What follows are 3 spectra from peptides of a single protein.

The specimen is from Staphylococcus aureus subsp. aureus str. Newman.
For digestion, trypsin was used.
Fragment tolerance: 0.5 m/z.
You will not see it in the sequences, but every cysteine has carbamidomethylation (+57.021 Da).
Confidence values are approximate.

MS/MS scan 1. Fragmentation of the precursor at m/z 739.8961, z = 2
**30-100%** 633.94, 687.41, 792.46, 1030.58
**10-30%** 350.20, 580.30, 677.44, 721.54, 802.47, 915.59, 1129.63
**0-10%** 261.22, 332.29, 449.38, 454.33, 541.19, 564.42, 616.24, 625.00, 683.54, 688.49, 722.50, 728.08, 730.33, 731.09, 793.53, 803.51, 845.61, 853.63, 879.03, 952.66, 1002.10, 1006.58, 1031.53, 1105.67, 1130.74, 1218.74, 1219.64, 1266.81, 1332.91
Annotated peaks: 261.22 (y2 +NK), 687.41 (y6), 802.47 (y7 +D), 915.59 (y8 +I), 1030.58 (y9 +D), 1129.63 (y10 +V), 1266.81 (y11 +H), 633.94 (y11^2), 683.54 (y12^2 +V), 350.20 (b3 +IVH), 449.38 (b4 +V), 564.42 (b5 +D), 677.44 (b6 +I), 792.46 (b7 +D), 1105.67 (b10 +PSE), 1218.74 (b11 +I), 1332.91 (b12 +N), 625.00 (y11-H2O^2), 332.29 (b3-H2O), 731.09 (precursor-H2O^2), 688.49 (y6 iso1), 793.53 (b7 iso1), 803.51 (y7 iso1), 1031.53 (y9 iso1), 1130.74 (y10 iso1), 1219.64 (b11 iso1)
Hits: {"IVHVDIDPSEINK": "99%"}

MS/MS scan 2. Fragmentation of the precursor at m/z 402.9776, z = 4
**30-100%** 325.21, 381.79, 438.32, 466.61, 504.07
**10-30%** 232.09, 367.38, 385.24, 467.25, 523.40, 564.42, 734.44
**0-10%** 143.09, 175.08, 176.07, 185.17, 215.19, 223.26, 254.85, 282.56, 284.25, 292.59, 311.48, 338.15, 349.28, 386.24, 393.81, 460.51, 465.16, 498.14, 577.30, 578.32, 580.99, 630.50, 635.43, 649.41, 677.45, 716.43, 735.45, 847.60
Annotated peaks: 175.08 (y1 +R), 232.09 (y3^2 +CK), 578.32 (y4 +D), 325.21 (y5^2 +A), 381.79 (y6^2 +I), 438.32 (y7^2 +I), 467.25 (y8^2 +G), 523.40 (y9^2 +L), 349.28 (y9^3), 580.99 (y10^2 +D), 630.50 (y11^2 +V), 504.07 (y13^3 +IH), 564.42 (b5), 282.56 (b5^2), 677.45 (b6 +L), 734.44 (b7 +G), 847.60 (b8 +I), 716.43 (b7-H2O), 185.17 (a2), 735.45 (b7 iso1)
Hits: {"VIHVDLGIIADCKR": "99%"}

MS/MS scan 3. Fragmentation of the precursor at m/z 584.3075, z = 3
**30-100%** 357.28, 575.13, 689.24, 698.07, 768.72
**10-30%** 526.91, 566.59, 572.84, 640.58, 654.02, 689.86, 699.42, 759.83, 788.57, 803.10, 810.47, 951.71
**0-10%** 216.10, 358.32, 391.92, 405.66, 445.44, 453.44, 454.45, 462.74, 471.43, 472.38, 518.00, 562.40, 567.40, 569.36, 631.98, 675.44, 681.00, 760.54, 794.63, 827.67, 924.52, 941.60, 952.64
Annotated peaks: 357.28 (y3 +PLK), 472.38 (y4 +D), 699.42 (y6 +NI), 941.60 (y8 +NQ), 471.43 (y8^2), 654.02 (y11^2 +HEV), 768.72 (y13^2 +TQ), 216.10 (b2 +SK), 810.47 (b7), 924.52 (b8 +N), 526.91 (b9^2 +Q), 640.58 (b11^2 +NI), 698.07 (b12^2 +D), 803.10 (b14^2 +PL), 518.00 (b9-H2O^2), 358.32 (y3 iso1)
Hits: {"SKTQHEVNQNIDPLK": "99%"}

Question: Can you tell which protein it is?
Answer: Acetolactate synthase (ilvB, A0A0H3K9N7).

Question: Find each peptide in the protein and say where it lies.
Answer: SKTQHEVNQNIDPLK (2-16), IVHVDIDPSEINK (328-340), VIHVDLGIIADCKR (341-354).

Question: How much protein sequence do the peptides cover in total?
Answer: They cover 42 of 589 residues (7%).